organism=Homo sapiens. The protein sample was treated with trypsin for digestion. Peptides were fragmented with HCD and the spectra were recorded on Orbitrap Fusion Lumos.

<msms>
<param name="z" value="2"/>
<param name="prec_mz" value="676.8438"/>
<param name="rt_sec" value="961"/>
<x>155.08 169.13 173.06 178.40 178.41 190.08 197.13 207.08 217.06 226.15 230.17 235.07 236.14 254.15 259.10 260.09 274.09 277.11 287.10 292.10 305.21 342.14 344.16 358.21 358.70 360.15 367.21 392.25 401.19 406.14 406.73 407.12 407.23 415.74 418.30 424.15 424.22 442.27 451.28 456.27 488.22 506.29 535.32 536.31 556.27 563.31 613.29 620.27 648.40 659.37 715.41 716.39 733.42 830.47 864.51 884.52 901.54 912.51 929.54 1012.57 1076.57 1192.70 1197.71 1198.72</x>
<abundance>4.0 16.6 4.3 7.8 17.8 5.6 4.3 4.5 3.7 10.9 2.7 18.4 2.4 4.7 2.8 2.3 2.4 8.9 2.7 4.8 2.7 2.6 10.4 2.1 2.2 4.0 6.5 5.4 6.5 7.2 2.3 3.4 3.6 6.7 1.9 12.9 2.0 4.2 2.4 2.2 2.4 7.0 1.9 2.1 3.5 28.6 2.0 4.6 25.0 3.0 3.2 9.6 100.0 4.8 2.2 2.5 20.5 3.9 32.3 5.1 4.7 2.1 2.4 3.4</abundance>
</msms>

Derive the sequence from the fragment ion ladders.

The precursor at m/z 676.8438, charge 2+, has a neutral mass of 1351.673 Da.

From the C-terminus, the y series, with water plus one proton (19.018) as its origin:
y2 190.08: +171.06 = tentatively G + N, order unknown
y3 277.11: +87.03 = S
y4 424.15: +147.04 = M(+15.99)
y6 620.27: +196.12 = tentatively P + V, order unknown
What is left from the last y ion to MH+: 732.41 = residues not identified by this step

b ions in order from the N-terminus, measured from a proton (1.007):
b1 392.25: +391.24 = S with the terminal +304.21
b2 506.29: +114.04 = N
b3 563.31: +57.02 = G
b5 733.42: +170.11 = tentatively A + V, or G + L/I, order unknown
b6 830.47: +97.05 = P
b7 929.54: +99.07 = V
b8 1076.57: +147.03 = M(+15.99)
Interval from the last b ion to the full peptide (MH+ less H2O): 258.10 = tentatively E + E

From these steps alone: [TMTpro]-SNG<gap 170.11>PVM[Oxidation]S<gap 171.06>.

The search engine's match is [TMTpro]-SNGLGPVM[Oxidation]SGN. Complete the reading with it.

170.11: LG, 170.106 by calculation
171.06: GN, 171.064 by calculation
Its calculated mass is 1351.673 Da, and the precursor gives 1351.673.

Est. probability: 99%
Fragment annotation:
- y2, 190.08
- y3, 277.11
- y4, 424.15
- y6, 620.27
- b1, 392.25
- b2, 506.29
- b3, 563.31
- b5, 733.42
- b6, 830.47
- b7, 929.54
- b8, 1076.57
- y2-NH3, 173.06
- y3-H2O, 259.10
- y3-NH3, 260.09
- y4-CH4SO, 360.15
- y4-H2O, 406.14
- y4-NH3, 407.12
- y6-CH4SO, 556.27
- y7-CH4SO, 613.29
- b4-NH3, 659.37
- b5-H2O, 715.41
- b5-NH3, 716.39
- b7-NH3, 912.51
- b8-CH4SO, 1012.57
- a3, 535.32
- a7, 901.54
- internal GP, 155.08
- internal PV-CO, 169.13
- internal PV, 197.13
- internal M[Oxidation]S-CO, 207.08
- internal M[Oxidation]S-H2O, 217.06
- internal M[Oxidation]S, 235.07
- internal GPV, 254.15
- internal M[Oxidation]SG-H2O, 274.09
- internal M[Oxidation]SG, 292.10
- internal PVM[Oxidation], 344.16
- internal GPVM[Oxidation], 401.19
- internal PVM[Oxidation]SG, 488.22
- tag ion, 305.21